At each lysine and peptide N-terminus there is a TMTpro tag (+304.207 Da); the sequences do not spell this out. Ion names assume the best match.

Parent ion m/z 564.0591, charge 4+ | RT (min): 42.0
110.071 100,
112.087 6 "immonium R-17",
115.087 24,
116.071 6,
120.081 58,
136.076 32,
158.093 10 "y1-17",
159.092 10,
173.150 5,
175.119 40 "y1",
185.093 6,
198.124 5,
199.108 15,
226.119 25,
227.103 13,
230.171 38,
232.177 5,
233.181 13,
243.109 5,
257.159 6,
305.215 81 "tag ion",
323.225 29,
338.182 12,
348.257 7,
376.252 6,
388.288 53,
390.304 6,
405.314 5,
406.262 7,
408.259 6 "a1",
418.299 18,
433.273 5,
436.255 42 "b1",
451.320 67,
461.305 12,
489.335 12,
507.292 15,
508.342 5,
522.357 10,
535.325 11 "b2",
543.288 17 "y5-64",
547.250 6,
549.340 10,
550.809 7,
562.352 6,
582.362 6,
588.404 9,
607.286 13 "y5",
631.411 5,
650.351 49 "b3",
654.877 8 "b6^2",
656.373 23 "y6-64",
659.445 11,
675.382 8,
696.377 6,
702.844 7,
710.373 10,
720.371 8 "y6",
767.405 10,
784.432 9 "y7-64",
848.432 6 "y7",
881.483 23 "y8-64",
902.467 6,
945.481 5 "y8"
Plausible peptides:
1. MVDPEKPQLGM(+15.99)IDR: 0.99
Modified residues: oxidation on M11; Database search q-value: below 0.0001; Residues whose order the peaks leave open: P4-K6, G10-D13

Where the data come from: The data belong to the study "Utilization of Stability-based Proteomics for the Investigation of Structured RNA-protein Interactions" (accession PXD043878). Sample species: Homo sapiens. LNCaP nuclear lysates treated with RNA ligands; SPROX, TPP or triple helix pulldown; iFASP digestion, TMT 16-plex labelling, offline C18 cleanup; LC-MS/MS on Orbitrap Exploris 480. Recorded for this sample: strain: LNCaP; material: nuclear lysate. The proteins had been digested by trypsin. Data were collected with HCD fragmentation on Orbitrap Exploris 480.